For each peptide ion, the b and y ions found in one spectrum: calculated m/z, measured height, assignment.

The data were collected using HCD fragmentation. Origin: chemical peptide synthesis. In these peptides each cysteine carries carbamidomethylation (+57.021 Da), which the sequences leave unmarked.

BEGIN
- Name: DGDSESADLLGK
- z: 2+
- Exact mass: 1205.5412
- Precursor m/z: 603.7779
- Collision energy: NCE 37
m/z Height Annotation
147.113 175 y1
173.056 816 b2
204.134 999 y2
288.083 511 b3
317.218 673 y3
375.115 131 b4
430.302 327 y4
504.157 32 b5
545.329 234 y5
591.189 11 b6
616.366 242 y6
662.226 9 b7
703.398 744 y7
777.253 18 b8
832.441 194 y8
919.473 212 y9
1034.500 36 y10
END

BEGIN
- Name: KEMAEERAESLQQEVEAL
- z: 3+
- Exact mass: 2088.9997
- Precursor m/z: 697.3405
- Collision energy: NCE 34
m/z Height Annotation
132.102 823 y1
203.139 552 y2
258.145 58 b2
460.222 36 b4
537.748 91 b9^2
581.264 255 b10^2
637.806 618 b11^2
701.835 920 b12^2
765.865 727 b13^2
830.386 999 b14^2
879.920 202 b15^2
944.441 102 b16^2
945.446 47 b8
979.960 44 b17^2
1074.488 59 b9
1274.604 65 b11
1402.663 49 b12
END

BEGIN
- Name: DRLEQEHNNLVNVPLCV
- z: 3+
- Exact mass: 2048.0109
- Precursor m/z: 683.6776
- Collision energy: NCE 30
m/z Height Annotation
118.086 145 y1
278.117 536 y2
488.254 284 y4
568.758 329 b9^2
625.300 419 b10^2
674.834 459 b11^2
731.855 999 b12^2
771.363 59 b6
781.390 889 b13^2
829.916 72 b14^2
886.458 75 b15^2
END

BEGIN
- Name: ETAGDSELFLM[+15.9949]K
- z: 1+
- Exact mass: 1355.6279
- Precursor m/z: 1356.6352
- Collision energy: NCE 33
m/z Height Annotation
147.113 59 y1
294.148 558 y2
407.232 500 y3
474.183 169 b5
554.301 999 y4
561.215 215 b6
667.385 517 y5
690.258 594 b7
796.427 87 y6
803.342 803 b8
883.459 262 y7
950.410 737 b9
1055.508 129 y9
1063.494 329 b10
1126.545 86 y10
END

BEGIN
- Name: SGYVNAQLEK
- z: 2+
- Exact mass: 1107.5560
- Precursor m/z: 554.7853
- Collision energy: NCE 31
m/z Height Annotation
145.061 121 b2
147.113 237 y1
276.155 108 y2
308.124 588 b3
389.239 136 y3
401.227 35 y7^2
407.193 66 b4
482.759 39 y8^2
511.269 31 y9^2
517.298 92 y4
588.335 235 y5
592.273 36 b6
702.378 999 y6
801.446 723 y7
964.510 126 y8
1021.531 31 y9
END

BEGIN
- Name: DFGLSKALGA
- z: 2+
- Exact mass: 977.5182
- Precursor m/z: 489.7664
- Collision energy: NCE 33
m/z Height Annotation
147.076 504 y2
260.160 64 y3
263.103 698 b2
320.124 783 b3
331.198 41 y4
360.190 15 b7^2
432.253 31 y9^2
433.208 61 b4
459.293 224 y5
520.240 31 b5
546.325 873 y6
648.335 33 b6
659.409 188 y7
716.430 999 y8
719.372 187 b7
832.456 102 b8
863.499 30 y9
889.478 20 b9
END

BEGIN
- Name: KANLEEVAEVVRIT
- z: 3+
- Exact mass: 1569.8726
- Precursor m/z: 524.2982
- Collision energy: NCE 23
m/z Height Annotation
120.066 112 y1
200.139 7 b2
233.150 63 y2
244.663 19 y4^2
278.658 22 b5^2
294.197 184 y5^2
314.182 12 b3
343.179 112 b6^2
358.719 77 y6^2
389.251 274 y3
392.714 287 b7^2
394.237 229 y7^2
427.266 52 b4
428.232 275 b8^2
443.771 36 y8^2
488.319 999 y4
492.753 238 b9^2
508.293 8 y9^2
542.288 81 b10^2
556.309 92 b5
572.814 3 y10^2
587.388 778 y5
591.822 12 b11^2
669.872 179 b12^2
685.352 651 b6
716.430 679 y6
726.414 159 b13^2
784.420 634 b7
787.467 340 y7
855.457 272 b8
886.536 15 y8
984.500 275 b9
1083.568 24 b10
END